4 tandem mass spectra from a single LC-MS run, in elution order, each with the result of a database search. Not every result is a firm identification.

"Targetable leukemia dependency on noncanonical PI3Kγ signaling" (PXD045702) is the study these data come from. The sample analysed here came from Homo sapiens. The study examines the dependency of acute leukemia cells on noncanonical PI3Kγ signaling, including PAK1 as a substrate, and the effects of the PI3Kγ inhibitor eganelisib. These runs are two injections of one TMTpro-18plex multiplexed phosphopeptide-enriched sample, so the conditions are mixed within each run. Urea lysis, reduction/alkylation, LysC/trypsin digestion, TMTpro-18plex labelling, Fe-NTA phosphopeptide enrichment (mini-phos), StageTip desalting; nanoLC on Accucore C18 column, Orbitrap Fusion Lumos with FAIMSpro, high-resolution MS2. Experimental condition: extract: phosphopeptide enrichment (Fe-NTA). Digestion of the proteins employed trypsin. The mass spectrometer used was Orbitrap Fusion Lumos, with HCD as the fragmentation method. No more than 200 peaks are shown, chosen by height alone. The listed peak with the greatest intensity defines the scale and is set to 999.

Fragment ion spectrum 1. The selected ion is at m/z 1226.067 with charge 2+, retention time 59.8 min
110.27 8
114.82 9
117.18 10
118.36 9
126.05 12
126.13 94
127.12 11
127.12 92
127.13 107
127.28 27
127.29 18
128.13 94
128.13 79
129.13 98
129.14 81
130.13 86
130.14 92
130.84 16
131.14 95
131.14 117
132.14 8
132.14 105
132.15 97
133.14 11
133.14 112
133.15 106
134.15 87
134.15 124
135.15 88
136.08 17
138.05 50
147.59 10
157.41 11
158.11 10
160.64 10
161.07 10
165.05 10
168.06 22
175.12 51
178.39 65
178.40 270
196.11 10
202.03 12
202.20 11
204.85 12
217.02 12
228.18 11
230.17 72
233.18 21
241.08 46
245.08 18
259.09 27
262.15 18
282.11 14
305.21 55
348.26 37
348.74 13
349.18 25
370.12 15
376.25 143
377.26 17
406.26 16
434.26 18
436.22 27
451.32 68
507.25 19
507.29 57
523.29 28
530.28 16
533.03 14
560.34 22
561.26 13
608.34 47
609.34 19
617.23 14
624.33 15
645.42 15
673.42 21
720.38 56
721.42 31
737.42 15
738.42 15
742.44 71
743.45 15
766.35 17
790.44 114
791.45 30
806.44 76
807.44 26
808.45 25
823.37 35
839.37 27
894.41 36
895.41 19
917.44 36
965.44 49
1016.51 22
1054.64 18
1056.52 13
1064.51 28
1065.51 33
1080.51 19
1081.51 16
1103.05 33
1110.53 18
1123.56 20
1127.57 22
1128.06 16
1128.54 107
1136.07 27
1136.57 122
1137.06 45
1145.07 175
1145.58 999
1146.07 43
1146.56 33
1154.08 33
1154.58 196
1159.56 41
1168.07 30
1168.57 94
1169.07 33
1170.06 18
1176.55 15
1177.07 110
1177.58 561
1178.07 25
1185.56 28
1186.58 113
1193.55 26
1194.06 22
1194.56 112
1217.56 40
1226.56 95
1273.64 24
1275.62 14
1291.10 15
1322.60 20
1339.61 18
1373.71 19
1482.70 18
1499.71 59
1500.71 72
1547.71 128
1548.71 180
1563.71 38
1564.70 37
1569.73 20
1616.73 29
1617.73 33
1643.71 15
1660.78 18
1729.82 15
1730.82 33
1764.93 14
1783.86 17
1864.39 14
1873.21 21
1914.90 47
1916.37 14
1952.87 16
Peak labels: 175.12 y1 | 262.15 y2 | 349.18 y3 | 436.22 y4 | 507.25 y5 | 766.35 y7 | 823.37 y8 | 894.41 y9 | 965.44 y10 | 1064.51 y11 | 1193.55 y12 | 1322.60 y13 | 1547.71 y15 | 376.25 b1 | 523.29 b2 | 624.33 b3 | 737.42 b4 | 1616.73 y16-H3PO4 | 1729.82 y17-H3PO4 | 560.34 b3-CH4SO | 673.42 b4-CH4SO | 806.44 b5-H3PO4 | 1194.56 b8-CH4SO | 348.26 a1 | 1177.07 p-H3PO4++ | 1194.06 p-CH4SO++ | 305.21 whole tag | 126.13 reporter | 127.12 reporter | 127.12 reporter | 127.13 reporter | 128.13 reporter | 128.13 reporter | 129.13 reporter | 129.14 reporter | 130.13 reporter | 130.14 reporter | 131.14 reporter | 131.14 reporter | 132.14 reporter | 132.14 reporter | 132.15 reporter | 133.14 reporter | 133.14 reporter | 133.15 reporter | 134.15 reporter | 134.15 reporter | 135.15 reporter | 377.26 b1 isotope | 807.44 b5-H3PO4 isotope | 895.41 y9 isotope | 1065.51 y11 isotope | 1548.71 y15 isotope | 1617.73 y16-H3PO4 isotope
Best candidate: (tmtpro)-AM(ox)TLS(ph)PQEEVAAGQMASSSR [99%]
PTMs: a TMTpro tag on the N-terminus, oxidation on M2 and phosphorylation on S5
Theoretical neutral mass: 2450.1143 Da
Cleavages seen: 17 of 19
From protein: Transforming acidic coiled-coil-containing protein 3 (TACC3, Q9Y6A5)
Position in protein: 313-332
Species: Homo sapiens
Order not fixed by the main ion series: P6-Q7, Q14-M15

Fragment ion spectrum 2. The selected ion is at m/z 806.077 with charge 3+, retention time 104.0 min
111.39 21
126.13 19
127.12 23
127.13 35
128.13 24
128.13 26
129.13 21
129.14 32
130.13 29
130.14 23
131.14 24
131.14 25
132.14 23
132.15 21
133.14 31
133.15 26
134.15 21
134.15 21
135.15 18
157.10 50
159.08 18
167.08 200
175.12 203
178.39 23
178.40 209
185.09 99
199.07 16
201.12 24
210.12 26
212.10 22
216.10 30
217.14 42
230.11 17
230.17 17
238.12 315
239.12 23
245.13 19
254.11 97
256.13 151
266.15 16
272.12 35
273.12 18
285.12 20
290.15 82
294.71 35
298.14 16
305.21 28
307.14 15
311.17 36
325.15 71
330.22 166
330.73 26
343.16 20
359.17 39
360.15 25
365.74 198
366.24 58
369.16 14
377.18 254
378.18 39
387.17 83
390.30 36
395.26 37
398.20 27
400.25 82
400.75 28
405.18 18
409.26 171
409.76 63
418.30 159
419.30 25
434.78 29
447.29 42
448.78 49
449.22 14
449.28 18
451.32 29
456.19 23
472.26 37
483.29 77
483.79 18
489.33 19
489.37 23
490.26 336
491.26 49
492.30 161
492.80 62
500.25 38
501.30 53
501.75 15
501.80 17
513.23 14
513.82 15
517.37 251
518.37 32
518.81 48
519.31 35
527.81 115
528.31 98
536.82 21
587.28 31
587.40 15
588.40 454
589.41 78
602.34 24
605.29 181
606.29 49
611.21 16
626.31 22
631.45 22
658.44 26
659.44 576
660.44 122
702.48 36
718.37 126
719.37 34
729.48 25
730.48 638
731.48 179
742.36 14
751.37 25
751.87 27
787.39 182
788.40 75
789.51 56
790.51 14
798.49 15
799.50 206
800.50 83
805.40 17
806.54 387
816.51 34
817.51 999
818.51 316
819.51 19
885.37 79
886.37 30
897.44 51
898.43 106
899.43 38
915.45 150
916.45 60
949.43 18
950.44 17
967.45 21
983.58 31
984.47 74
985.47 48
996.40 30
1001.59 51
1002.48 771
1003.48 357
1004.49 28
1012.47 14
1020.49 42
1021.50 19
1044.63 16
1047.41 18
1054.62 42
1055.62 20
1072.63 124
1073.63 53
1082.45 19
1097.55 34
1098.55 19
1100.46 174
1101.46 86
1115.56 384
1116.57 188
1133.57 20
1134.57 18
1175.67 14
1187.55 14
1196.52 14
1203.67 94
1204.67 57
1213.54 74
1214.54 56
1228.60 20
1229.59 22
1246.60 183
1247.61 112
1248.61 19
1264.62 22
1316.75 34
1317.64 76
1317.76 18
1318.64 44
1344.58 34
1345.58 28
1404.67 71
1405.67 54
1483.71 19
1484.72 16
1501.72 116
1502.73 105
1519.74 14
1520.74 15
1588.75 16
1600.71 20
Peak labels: 175.12 y1 | 290.15 y2 | 377.18 y3 | 490.26 y4 | 605.29 y5 | 718.37 y6 | 885.37 y7 | 1100.46 y9 | 1213.54 y10 | 1344.58 y11 | 418.30 b1 | 517.37 b2 | 588.40 b3 | 659.44 b4 | 730.48 b5 | 817.51 b6 | 1001.59 b8 | 1072.63 b9 | 1203.67 b10 | 1316.75 b11 | 273.12 y2-NH3 | 360.15 y3-NH3 | 472.26 y4-H2O | 587.28 y5-H2O | 787.39 y7-H3PO4 | 915.45 y8-H3PO4 | 996.40 y8-NH3 | 1002.48 y9-H3PO4 | 1082.45 y9-H2O | 501.75 y9-H3PO4++ | 1115.56 y10-H3PO4 | 1196.52 y10-NH3 | 1246.60 y11-H3PO4 | 1317.64 y12-H3PO4 | 1404.67 y13-H3PO4 | 1501.72 y14-H3PO4 | 751.37 y14-H3PO4++ | 1588.75 y15-H3PO4 | 799.50 b6-H2O | 983.58 b8-H2O | 1054.62 b9-H2O | 390.30 a1 | 489.37 a2 | 631.45 a4 | 702.48 a5 | 789.51 a6 | 1044.63 a9 | 1175.67 a10 | 157.10 internal-SP-CO | 159.08 internal-AS | 167.08 internal-SP-H2O | 185.09 internal-SP | 201.12 internal-LS | 212.10 internal-AAS-H2O | 216.10 internal-SQ | 217.14 internal-ML-CO | 230.11 internal-AAS | 238.12 internal-ASP-H2O | 245.13 internal-ML | 254.11 internal-SPS-H2O | 256.13 internal-ASP | 272.12 internal-SPS | 343.16 internal-ASPS | 387.17 internal-PSAM | 500.25 internal-PSAML | 305.21 whole tag | 126.13 reporter | 127.12 reporter | 127.13 reporter | 128.13 reporter | 128.13 reporter | 129.13 reporter | 129.14 reporter | 130.13 reporter | 130.14 reporter | 131.14 reporter | 131.14 reporter | 132.14 reporter | 132.15 reporter | 133.14 reporter | 133.15 reporter | 134.15 reporter | 134.15 reporter | 135.15 reporter | 239.12 internal-ASP-H2O isotope | 378.18 y3 isotope | 419.30 b1 isotope | 491.26 y4 isotope | 518.37 b2 isotope | 589.41 b3 isotope | 606.29 y5 isotope | 660.44 b4 isotope | 719.37 y6 isotope | 731.48 b5 isotope | 751.87 y14-H3PO4++ isotope | 788.40 y7-H3PO4 isotope | 790.51 a6 isotope | 800.50 b6-H2O isotope | 818.51 b6 isotope | 819.51 b6 2nd isotope | 886.37 y7 isotope | 916.45 y8-H3PO4 isotope | 1003.48 y9-H3PO4 isotope | 1004.49 y9-H3PO4 2nd isotope | 1055.62 b9-H2O isotope | 1073.63 b9 isotope | 1101.46 y9 isotope | 1116.57 y10-H3PO4 isotope | 1204.67 b10 isotope | 1214.54 y10 isotope | 1247.61 y11-H3PO4 isotope | 1248.61 y11-H3PO4 2nd isotope | 1317.76 b11 isotope | 1318.64 y12-H3PO4 isotope | 1345.58 y11 isotope | 1405.67 y13-H3PO4 isotope | 1502.73 y14-H3PO4 isotope
Best candidate: (tmtpro)-LVAAASPSAMLSQS(ph)LDLSDR [99%]
PTMs: a TMTpro tag on the N-terminus and phosphorylation on S14
Theoretical neutral mass: 2415.2041 Da
Cleavages seen: 17 of 19
From protein: Unconventional myosin-IXb (MYO9B, Q13459)
Position in protein: 1318-1337
Species: Homo sapiens
Order not fixed by the main ion series: P7-S8, S12-Q13

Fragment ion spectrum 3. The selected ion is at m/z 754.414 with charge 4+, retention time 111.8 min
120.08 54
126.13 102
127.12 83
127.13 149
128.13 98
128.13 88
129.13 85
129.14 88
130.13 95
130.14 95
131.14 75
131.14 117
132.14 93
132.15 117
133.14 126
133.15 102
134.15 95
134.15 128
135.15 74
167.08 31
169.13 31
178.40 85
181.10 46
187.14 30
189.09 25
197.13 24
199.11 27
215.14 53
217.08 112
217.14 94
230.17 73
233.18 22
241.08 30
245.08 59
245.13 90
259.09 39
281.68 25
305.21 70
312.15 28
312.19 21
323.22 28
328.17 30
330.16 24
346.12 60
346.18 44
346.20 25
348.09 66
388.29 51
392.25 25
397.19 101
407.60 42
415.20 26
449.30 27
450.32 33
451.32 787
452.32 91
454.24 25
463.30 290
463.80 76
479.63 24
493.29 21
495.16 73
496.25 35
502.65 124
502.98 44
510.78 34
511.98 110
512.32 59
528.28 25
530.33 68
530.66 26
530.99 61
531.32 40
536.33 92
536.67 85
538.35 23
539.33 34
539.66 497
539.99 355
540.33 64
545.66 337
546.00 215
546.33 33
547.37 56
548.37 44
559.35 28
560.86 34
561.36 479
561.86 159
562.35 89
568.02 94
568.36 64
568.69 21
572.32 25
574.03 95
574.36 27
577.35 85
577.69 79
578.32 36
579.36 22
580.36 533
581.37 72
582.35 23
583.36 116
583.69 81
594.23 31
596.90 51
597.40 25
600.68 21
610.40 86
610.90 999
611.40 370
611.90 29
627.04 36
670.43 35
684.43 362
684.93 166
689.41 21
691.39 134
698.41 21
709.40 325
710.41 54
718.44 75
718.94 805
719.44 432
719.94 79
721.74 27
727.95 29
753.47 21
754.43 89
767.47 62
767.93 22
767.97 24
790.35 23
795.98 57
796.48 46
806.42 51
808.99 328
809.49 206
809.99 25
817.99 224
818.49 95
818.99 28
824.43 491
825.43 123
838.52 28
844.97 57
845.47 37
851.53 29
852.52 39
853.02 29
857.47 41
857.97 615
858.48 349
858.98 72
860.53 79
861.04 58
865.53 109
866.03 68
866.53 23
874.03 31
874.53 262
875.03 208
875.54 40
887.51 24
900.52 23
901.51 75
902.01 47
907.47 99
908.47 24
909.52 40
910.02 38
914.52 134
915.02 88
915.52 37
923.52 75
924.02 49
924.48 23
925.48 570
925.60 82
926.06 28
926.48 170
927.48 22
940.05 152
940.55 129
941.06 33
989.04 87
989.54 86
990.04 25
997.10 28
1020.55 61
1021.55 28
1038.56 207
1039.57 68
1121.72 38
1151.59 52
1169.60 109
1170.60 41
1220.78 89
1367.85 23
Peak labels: 451.32 y1 | 580.36 y2 | 709.40 y3 | 824.43 y4 | 925.48 y5 | 1038.56 y6 | 1169.60 y7 | 392.25 b1 | 493.29 b2 | 925.60 b3 | 463.30 b3++ | 1121.72 b5 | 561.36 b5++ | 1220.78 b6 | 610.90 b6++ | 1367.85 b7 | 684.43 b7++ | 767.93 b8++ | 923.52 b11++ | 989.04 b12++ | 562.35 y2-H2O | 281.68 y2-H2O++ | 691.39 y3-H2O | 346.20 y3-H2O++ | 806.42 y4-H2O | 907.47 y5-H2O | 454.24 y5-H2O++ | 1020.55 y6-H2O | 510.78 y6-H2O++ | 1151.59 y7-H2O | 718.94 b8-H3PO4++ | 767.47 b9-H3PO4++ | 817.99 b10-H3PO4++ | 857.97 b10-H2O++ | 874.53 b11-H3PO4++ | 914.52 b11-H2O++ | 940.05 b12-H3PO4++ | 169.13 internal-PV-CO | 181.10 internal-PT-H2O | 187.14 internal-TL-CO | 189.09 internal-TD-CO | 197.13 internal-PV | 199.11 internal-PT | 215.14 internal-TL | 217.08 internal-TD | 217.14 internal-LM-CO | 241.08 internal-EE-H2O | 245.08 internal-DE | 245.13 internal-LM | 259.09 internal-EE | 312.15 internal-LTD-H2O | 312.19 internal-PTL | 328.17 internal-TLM-H2O | 330.16 internal-LTD | 346.12 internal-TDE | 346.18 internal-TLM | 120.08 imm(F) | 305.21 whole tag | 126.13 reporter | 127.12 reporter | 127.13 reporter | 128.13 reporter | 128.13 reporter | 129.13 reporter | 129.14 reporter | 130.13 reporter | 130.14 reporter | 131.14 reporter | 131.14 reporter | 132.14 reporter | 132.15 reporter | 133.14 reporter | 133.15 reporter | 134.15 reporter | 134.15 reporter | 135.15 reporter | 452.32 y1 isotope | 463.80 b3++ isotope | 561.86 b5++ isotope | 581.37 y2 isotope | 611.40 b6++ isotope | 611.90 b6++ 2nd isotope | 684.93 b7++ isotope | 710.41 y3 isotope | 719.44 b8-H3PO4++ isotope | 719.94 b8-H3PO4++ 2nd isotope | 767.97 b9-H3PO4++ isotope | 818.49 b10-H3PO4++ isotope | 818.99 b10-H3PO4++ 2nd isotope | 825.43 y4 isotope | 858.48 b10-H2O++ isotope | 858.98 b10-H2O++ 2nd isotope | 875.03 b11-H3PO4++ isotope | 875.54 b11-H3PO4++ 2nd isotope | 908.47 y5-H2O isotope | 915.02 b11-H2O++ isotope | 915.52 b11-H2O++ 2nd isotope | 924.02 b11++ isotope | 926.48 y5 isotope | 927.48 y5 2nd isotope | 940.55 b12-H3PO4++ isotope | 941.06 b12-H3PO4++ 2nd isotope | 989.54 b12++ isotope | 990.04 b12++ 2nd isotope | 1021.55 y6-H2O isotope | 1039.57 y6 isotope | 1170.60 y7 isotope
Best candidate: (tmtpro)-STK(tmtpro)PVVFS(ph)PTLMLTDEEK(tmtpro) [99%]
PTMs: a TMTpro tag on the N-terminus, a TMTpro tag on K3, phosphorylation on S8 and a TMTpro tag on K18
Theoretical neutral mass: 3013.6269 Da
Cleavages seen: 14 of 17
From protein: Ubiquitin carboxyl-terminal hydrolase 8 (USP8, P40818)
Position in protein: 445-462
Species: Homo sapiens
Order not fixed by the main ion series: P4-V5, P9-L11

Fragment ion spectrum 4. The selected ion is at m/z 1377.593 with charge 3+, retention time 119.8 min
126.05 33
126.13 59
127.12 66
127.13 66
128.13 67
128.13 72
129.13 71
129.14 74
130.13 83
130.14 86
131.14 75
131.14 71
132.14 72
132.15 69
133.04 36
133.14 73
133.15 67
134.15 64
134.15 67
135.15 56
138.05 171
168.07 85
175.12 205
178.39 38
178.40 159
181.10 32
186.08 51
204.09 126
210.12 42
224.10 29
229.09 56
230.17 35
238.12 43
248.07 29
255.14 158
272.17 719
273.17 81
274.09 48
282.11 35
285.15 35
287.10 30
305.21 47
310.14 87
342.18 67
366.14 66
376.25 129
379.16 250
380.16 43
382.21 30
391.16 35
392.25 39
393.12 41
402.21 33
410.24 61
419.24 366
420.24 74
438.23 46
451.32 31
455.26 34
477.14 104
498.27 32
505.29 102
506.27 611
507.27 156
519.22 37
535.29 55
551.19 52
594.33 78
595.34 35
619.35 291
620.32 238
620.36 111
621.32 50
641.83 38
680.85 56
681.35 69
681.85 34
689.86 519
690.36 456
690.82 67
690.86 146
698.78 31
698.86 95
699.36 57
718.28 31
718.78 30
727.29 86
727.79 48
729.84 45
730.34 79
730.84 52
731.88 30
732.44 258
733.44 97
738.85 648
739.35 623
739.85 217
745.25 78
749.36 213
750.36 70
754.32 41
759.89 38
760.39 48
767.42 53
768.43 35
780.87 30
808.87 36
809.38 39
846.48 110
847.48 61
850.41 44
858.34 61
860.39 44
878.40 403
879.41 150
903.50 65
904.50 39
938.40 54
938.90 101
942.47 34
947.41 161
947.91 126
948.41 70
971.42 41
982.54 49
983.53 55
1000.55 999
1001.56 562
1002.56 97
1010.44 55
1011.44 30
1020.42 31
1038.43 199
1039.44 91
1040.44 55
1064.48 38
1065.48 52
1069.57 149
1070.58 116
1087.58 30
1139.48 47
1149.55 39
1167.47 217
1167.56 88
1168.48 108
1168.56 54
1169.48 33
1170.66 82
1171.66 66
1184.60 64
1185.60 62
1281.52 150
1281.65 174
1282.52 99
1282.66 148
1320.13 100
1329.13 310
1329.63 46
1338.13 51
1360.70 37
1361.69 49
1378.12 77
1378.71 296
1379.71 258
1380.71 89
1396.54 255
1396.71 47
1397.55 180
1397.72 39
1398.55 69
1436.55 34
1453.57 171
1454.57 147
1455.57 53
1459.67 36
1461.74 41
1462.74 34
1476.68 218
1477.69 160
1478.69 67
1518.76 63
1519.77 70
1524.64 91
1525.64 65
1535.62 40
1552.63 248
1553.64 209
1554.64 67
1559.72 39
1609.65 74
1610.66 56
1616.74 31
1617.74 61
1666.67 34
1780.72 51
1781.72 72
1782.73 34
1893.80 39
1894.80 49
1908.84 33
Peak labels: 175.12 y1 | 272.17 y2 | 419.24 y3 | 210.12 y3++ | 506.27 y4 | 619.35 y5 | 732.44 y6 | 846.48 y7 | 903.50 y8 | 1000.55 y9 | 1167.56 y10 | 1476.68 y13 | 738.85 y13++ | 376.25 b1 | 505.29 b2 | 620.32 b3 | 749.36 b4 | 878.40 b5 | 1038.43 b6 | 1167.47 b7 | 1281.52 b8 | 1396.54 b9 | 1453.57 b10 | 1552.63 b11 | 1609.65 b12 | 1666.67 b13 | 1780.72 b14 | 1893.80 b15 | 255.14 y2-NH3 | 402.21 y3-NH3 | 982.54 y9-H2O | 983.53 y9-NH3 | 1069.57 y10-H3PO4 | 1149.55 y10-H2O | 535.29 y10-H3PO4++ | 1184.60 y11-H3PO4 | 1281.65 y12-H3PO4 | 689.86 y13-H3PO4++ | 729.84 y13-H2O++ | 730.34 y13-NH3++ | 1559.72 y14-H3PO4 | 1616.74 y15-H3PO4 | 808.87 y15-H3PO4++ | 860.39 b5-H2O | 1020.42 b6-H2O | 1436.55 b10-NH3 | 850.41 a5 | 1010.44 a6 | 1139.48 a7 | 1524.64 a11 | 229.09 internal-GGN | 248.07 internal-C(cam)S | 285.15 internal-GNL | 287.10 internal-NDG | 310.14 internal-PPD | 342.18 internal-GGNL | 382.21 internal-PGNL | 477.14 internal-PPDS(ph) | 133.04 imm(C(cam)) | 305.21 whole tag | 126.13 reporter | 127.12 reporter | 127.13 reporter | 128.13 reporter | 128.13 reporter | 129.13 reporter | 129.14 reporter | 130.13 reporter | 130.14 reporter | 131.14 reporter | 131.14 reporter | 132.14 reporter | 132.15 reporter | 133.14 reporter | 133.15 reporter | 134.15 reporter | 134.15 reporter | 135.15 reporter | 273.17 y2 isotope | 420.24 y3 isotope | 507.27 y4 isotope | 620.36 y5 isotope | 621.32 b3 isotope | 690.36 y13-H3PO4++ isotope | 690.86 y13-H3PO4++ 2nd isotope | 730.84 y13-NH3++ isotope | 733.44 y6 isotope | 739.35 y13++ isotope | 739.85 y13++ 2nd isotope | 750.36 b4 isotope | 809.38 y15-H3PO4++ isotope | 847.48 y7 isotope | 879.41 b5 isotope | 904.50 y8 isotope | 1001.56 y9 isotope | 1002.56 y9 2nd isotope | 1011.44 a6 isotope | 1039.44 b6 isotope | 1040.44 b6 2nd isotope | 1070.58 y10-H3PO4 isotope | 1168.48 b7 isotope | 1168.56 y10 isotope | 1169.48 b7 2nd isotope | 1185.60 y11-H3PO4 isotope | 1282.52 b8 isotope | 1282.66 y12-H3PO4 isotope | 1397.55 b9 isotope | 1398.55 b9 2nd isotope | 1454.57 b10 isotope | 1455.57 b10 2nd isotope | 1477.69 y13 isotope | 1478.69 y13 2nd isotope | 1525.64 a11 isotope | 1553.64 b11 isotope | 1554.64 b11 2nd isotope | 1610.66 b12 isotope | 1617.74 y15-H3PO4 isotope | 1781.72 b14 isotope | 1782.73 b14 2nd isotope | 1894.80 b15 isotope
Best candidate: (tmtpro)-AEDEEC(cam)ENDGVGGNLLC(cam)SYGT(ph)PPDS(ph)PGNLLSFPR [75%]; or (tmtpro)-AEDEEC(cam)ENDGVGGNLLC(cam)S(ph)YGTPPDS(ph)PGNLLSFPR [15%]
The fragments leave the site open.
From protein: Phosphatidylinositol 5-phosphate 4-kinase type-2 beta (PIP4K2B, P78356)
Position in protein: 302-335
Species: Homo sapiens